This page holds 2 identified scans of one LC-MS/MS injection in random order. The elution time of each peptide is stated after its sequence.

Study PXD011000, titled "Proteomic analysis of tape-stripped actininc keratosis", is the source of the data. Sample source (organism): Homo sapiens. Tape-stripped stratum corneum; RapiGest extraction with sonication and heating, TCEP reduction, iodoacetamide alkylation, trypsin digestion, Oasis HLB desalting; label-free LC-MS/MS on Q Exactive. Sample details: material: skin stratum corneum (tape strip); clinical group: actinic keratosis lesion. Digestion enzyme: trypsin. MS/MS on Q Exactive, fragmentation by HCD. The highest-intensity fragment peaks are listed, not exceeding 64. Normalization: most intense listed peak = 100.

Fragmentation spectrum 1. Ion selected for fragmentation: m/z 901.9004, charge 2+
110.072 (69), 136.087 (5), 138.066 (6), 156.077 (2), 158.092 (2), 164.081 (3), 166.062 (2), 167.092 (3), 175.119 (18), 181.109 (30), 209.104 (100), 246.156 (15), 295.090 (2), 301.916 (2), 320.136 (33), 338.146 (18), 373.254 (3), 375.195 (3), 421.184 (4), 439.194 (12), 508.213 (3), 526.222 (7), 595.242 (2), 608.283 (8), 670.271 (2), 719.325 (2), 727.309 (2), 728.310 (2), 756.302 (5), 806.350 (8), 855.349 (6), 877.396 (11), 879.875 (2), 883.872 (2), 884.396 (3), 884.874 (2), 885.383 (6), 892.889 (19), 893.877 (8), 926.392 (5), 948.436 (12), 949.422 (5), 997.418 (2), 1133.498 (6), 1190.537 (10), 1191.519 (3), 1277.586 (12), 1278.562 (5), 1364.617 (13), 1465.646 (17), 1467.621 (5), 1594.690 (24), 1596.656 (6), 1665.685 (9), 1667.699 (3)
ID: HAETSSGGQAASSQEQ[+0.9840]AR
Est. probability: 95%
Alternatives: HAETSSGGQAASSQ[+0.9840]EQAR (prob. 5%)
Same sequence; the site is what is uncertain.
Peak assignments, taking the likeliest candidate: 110.07 = H immonium, 158.09 = y1-NH3, 175.12 = y1, 181.11 = a2, 209.10 = b2, 246.16 = y2, 320.14 = b3-H2O, 338.15 = b3, 375.20 = y3, 421.18 = b4-H2O, 439.19 = b4, 508.21 = b5-H2O, 526.22 = b5, 595.24 = b6-H2O, 670.27 = b7, 719.33 = y6, 727.31 = b8, 806.35 = y7, 855.35 = b9, 877.40 = y8, 892.89 = prec-H2O++, 926.39 = b10, 948.44 = y9, 997.42 = b11, 1133.50 = y11, 1190.54 = y12, 1277.59 = y13, 1364.62 = y14, 1465.65 = y15, 1594.69 = y16
Retention time: 36.2 min

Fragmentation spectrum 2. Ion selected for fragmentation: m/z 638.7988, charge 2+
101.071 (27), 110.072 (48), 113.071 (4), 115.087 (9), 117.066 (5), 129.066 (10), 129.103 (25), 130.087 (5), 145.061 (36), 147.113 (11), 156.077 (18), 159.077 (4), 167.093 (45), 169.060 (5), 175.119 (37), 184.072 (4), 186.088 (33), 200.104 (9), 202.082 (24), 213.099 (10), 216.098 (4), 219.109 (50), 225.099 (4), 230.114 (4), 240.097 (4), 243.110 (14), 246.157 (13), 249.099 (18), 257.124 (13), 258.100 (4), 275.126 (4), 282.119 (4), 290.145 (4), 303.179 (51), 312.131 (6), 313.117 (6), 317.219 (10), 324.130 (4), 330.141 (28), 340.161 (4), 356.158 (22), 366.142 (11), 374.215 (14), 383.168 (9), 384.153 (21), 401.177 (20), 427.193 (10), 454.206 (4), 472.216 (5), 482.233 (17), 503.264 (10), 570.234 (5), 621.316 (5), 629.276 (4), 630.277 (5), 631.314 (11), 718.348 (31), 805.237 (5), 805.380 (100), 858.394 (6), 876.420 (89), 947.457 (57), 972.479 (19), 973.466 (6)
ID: SGGQAASSQEQAR
Est. probability: 99%
Alternatives: none
Peak assignments: 101.07 = Q immonium, 117.07 = a2, 145.06 = b2, 159.08 = int AS, 175.12 = y1, 184.07 = b3-H2O, 186.09 = int GQ, 200.10 = int QA, 202.08 = b3, 216.10 = int SQ, 230.11 = int AAS, 243.11 = int GGQ, 246.16 = y2, 257.12 = int GQA, 312.13 = b4-H2O, 313.12 = b4-NH3, 330.14 = b4, 374.22 = y3, 383.17 = b5-H2O, 384.15 = b5-NH3, 401.18 = b5, 454.21 = b6-H2O, 472.22 = b6, 631.31 = y5, 718.35 = y6, 805.38 = y7, 876.42 = y8, 947.46 = y9
Retention time: 28.2 min